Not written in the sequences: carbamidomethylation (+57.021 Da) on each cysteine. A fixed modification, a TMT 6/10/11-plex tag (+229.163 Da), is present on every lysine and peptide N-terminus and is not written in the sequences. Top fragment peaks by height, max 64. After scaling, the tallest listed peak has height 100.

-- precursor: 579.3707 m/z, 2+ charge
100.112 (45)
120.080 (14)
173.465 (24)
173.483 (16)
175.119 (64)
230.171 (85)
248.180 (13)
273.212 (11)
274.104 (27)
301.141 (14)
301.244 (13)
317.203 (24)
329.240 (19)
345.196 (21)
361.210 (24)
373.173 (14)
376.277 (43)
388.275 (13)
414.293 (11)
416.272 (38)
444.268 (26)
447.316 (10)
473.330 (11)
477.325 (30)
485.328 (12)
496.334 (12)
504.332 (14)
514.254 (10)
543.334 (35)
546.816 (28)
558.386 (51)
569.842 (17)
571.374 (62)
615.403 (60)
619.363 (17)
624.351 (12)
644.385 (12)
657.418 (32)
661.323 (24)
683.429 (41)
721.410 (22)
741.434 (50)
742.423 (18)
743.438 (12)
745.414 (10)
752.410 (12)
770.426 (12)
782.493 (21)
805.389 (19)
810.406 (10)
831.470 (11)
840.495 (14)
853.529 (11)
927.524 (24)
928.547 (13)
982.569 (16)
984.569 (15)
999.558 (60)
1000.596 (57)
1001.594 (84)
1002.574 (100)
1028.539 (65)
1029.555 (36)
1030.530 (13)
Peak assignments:
ion	m/z
y1 +K	376.28
y2 +A	447.32
y4 +PA	615.40
b1 +D	345.20
b2 +V	444.27
b3 +V	543.33
a1	317.20
a2	416.27
whole tag	230.17
Sequences that fit:
#1 DVVPAAK, probability 90%
Monoisotopic mass: 1156.7222 Da
Explained intensity: 20%
Source protein: Importin N-terminal domain-containing protein (CHLRE_13g562450v5, A0A2K3CZ13)
Position in protein: 765-771
Organism: Chlamydomonas reinhardtii
Measured neutral mass: 1156.727 Da
Order not shown by the fragments: P4-A5

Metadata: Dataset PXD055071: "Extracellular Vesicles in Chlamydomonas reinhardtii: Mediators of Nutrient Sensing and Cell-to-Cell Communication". organism=Chlamydomonas reinhardtii. Sample conditions: material: extracellular vesicles from culture medium. Proteins were proteolysed with trypsin. Instrument and fragmentation method: Orbitrap Fusion, HCD.